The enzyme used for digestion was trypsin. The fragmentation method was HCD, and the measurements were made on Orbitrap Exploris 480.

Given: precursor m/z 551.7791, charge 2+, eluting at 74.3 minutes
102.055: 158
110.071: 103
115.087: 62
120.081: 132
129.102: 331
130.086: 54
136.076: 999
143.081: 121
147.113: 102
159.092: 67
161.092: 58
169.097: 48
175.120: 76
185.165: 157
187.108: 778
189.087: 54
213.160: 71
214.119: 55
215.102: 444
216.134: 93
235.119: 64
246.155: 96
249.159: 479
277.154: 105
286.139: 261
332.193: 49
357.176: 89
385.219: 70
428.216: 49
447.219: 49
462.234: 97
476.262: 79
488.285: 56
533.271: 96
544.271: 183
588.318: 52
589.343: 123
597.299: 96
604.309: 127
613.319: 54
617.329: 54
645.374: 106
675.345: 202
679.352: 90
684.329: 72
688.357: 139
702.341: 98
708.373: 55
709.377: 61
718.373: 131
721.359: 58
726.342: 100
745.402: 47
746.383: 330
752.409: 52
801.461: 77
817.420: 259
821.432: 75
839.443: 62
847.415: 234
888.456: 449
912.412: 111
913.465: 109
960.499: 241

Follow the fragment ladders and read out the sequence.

With m/z 551.7791 and charge 2+, the precursor has a neutral mass of 1101.544 Da.

Reading the y ions from the C-terminus, with water plus a proton (19.018) as the start:
y1 147.113: +128.095 = K
y3 462.234: +315.121 = tentatively E + W, order unknown
y4 533.271: +71.037 = A
y5 604.309: +71.038 = A
y6 675.345: +71.036 = A
y7 746.383: +71.038 = A
y8 817.420: +71.037 = A
y9 888.456: +71.036 = A
Remaining mass between the last y ion and MH+: 214.09 = tentatively D + V, order unknown

b ions read from the N-terminal end; the starting point is a proton (1.007):
b2 215.102: +214.095 = tentatively D + V, order unknown
b3 286.139: +71.037 = A
b4 357.176: +71.037 = A
b5 428.216: +71.040 = A

Combined: <gap 214.095>AAAAAA<gap 315.121>K. These steps give only the mass of each gap.

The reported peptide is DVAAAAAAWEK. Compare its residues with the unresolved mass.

- DV: calculated 214.095, observed 214.095
- WE: calculated 315.122, observed 315.121
The whole peptide comes to 1101.545 Da, against 1101.544 measured.

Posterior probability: 99%
Peaks accounted for:
102.055,E immonium
129.102,y1-H2O+
130.086,y1-NH3+
147.113,y1+
159.092,W immonium
187.108,a2+
214.119,int. AAA
215.102,b2+
286.139,b3+
357.176,b4+
428.216,b5+
462.234,y3+
533.271,y4+
604.309,y5+
675.345,y6+
746.383,y7+
817.420,y8+
888.456,y9+
Likely also present: YLEASKLETEIEAR, charge 3, m/z 551.29; its peaks: y1+ 175.120, y2+ 246.155, b2+ 277.154, y4+ 488.285, y5+ 617.329, y6+ 718.373, y7+ 847.415, y8+ 960.499